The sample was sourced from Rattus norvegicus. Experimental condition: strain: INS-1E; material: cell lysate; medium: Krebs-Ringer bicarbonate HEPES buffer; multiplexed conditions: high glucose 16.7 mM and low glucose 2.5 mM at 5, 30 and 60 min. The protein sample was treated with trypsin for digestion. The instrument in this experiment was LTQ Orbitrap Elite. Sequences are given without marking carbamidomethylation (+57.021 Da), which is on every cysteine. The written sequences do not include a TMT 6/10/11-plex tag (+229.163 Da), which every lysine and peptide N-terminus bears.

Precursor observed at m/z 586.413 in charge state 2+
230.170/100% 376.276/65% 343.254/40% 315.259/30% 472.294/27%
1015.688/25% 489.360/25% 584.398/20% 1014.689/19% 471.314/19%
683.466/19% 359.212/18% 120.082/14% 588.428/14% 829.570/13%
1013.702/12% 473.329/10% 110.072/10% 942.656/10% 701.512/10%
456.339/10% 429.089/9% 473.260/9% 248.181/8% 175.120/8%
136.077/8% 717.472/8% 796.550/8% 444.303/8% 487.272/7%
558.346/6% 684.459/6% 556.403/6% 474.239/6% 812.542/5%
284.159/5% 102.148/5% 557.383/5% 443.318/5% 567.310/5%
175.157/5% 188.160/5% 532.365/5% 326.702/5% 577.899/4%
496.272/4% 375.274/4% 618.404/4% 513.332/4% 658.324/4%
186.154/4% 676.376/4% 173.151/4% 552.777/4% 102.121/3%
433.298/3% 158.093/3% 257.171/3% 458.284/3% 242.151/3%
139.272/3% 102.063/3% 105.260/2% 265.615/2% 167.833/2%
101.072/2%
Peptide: ILGAVLK - strong, 85%
Chemical formula: C50[13C]8H104N10[15N]2O12 | Calculated monoisotopic mass: 1170.8106 Da | Explained intensity: 50% | Bond coverage: 5 of 6 | Stretches of unproven order: G3-A4
Assigned peaks:
cleaved tag	230.17
y1	376.28
b1	343.25
a1	315.26
y2	489.36
b4	584.40
b5	683.47
y3	588.43
y6	829.57
b2	456.34
b6	796.55
a4	556.40
y6-NH3	812.54
precursor-NH3++	577.90
int LGA	242.15